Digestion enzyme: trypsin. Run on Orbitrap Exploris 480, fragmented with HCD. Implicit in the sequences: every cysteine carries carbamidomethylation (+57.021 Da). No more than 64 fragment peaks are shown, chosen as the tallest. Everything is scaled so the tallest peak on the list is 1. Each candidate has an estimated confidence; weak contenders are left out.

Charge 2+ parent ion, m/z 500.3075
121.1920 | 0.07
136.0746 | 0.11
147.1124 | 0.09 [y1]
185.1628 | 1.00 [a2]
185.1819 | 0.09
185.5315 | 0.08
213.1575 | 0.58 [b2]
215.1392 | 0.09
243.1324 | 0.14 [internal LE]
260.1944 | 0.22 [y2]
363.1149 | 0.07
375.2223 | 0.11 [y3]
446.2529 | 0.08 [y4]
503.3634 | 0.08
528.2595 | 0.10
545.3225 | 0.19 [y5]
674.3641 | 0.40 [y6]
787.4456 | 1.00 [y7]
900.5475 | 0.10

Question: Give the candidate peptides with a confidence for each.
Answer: {"VLLEVADLK": "very high"}

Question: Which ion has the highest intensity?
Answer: What appears at m/z 787.4456 is y7, namely the last 7 residues (LEVADLK), charge 1+.

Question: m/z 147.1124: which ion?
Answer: The peak at m/z 147.1124 comes from y1, that is, the last residue (K), charge 1+.